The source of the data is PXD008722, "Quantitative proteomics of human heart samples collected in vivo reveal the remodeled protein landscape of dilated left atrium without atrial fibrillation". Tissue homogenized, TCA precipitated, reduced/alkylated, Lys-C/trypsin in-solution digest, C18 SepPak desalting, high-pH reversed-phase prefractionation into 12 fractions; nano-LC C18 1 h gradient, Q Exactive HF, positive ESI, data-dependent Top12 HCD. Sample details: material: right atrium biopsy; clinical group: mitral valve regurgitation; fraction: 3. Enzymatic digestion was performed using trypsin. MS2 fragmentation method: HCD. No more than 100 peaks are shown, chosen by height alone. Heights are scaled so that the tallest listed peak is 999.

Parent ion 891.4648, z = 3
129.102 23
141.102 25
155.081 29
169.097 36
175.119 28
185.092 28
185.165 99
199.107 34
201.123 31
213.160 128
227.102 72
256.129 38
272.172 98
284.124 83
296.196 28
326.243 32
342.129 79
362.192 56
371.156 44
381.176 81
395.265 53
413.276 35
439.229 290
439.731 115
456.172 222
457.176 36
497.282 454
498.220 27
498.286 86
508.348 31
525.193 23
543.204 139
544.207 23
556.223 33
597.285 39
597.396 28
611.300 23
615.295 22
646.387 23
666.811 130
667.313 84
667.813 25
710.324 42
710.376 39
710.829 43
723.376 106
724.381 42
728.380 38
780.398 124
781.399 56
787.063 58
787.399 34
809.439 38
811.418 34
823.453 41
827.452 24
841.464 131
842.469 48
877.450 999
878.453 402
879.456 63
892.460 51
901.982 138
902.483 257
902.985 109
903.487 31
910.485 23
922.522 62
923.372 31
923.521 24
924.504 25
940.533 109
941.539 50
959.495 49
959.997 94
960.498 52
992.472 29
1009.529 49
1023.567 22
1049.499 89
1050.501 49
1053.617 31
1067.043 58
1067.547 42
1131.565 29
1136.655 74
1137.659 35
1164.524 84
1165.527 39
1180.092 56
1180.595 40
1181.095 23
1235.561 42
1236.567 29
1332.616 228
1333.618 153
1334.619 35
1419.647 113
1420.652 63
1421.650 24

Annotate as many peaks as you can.
internal PA-CO 141.102; internal PG 155.081; internal PA 169.097; y1 175.119; internal SP 185.092; a2 185.165; internal PE-CO 199.107; internal LS 201.123; b2 213.160; internal PE 227.102; internal SPA 256.129; y2 272.172; internal PAD 284.124; b3 326.243; y7(2+) 362.192; internal SPAD 371.156; internal PGPE 381.176; b4-H2O 395.265; b4 413.276; y9(2+) 439.229; y9(2+) isotope 439.731; internal PADGD 456.172; internal PADGD isotope 457.176; y5 497.282; y5 isotope 498.286; b5-H2O 508.348; b6 597.396; y14(2+) 666.811; y14(2+) isotope 667.313; y14(2+) 2nd isotope 667.813; y15(2+) 710.324; y15(2+) isotope 710.829; y7 723.376; y7 isotope 724.381; y8 780.398; y8 isotope 781.399; b8-H2O 823.453; b8 841.464; b8 isotope 842.469; y9 877.450; y9 isotope 878.453; y9 2nd isotope 879.456; b9-H2O 922.522; b9-H2O isotope 923.521; b9 940.533; b9 isotope 941.539; y10 992.472; y11 1049.499; y11 isotope 1050.501; b10 1053.617; b11-H2O 1136.655; b11-H2O isotope 1137.659; y12 1164.524; y12 isotope 1165.527; y13 1235.561; y13 isotope 1236.567; y14 1332.616; y14 isotope 1333.618; y14 2nd isotope 1334.619; y15 1419.647; y15 isotope 1420.652; y15 2nd isotope 1421.650

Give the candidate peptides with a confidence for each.
VLLSLAEDVLTVSPADGDPGPEPGAPR, firm, 99%

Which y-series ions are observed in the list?
y1, y2, y5, y7, y8, y9, y10, y11, y12, y13, y14 and y15.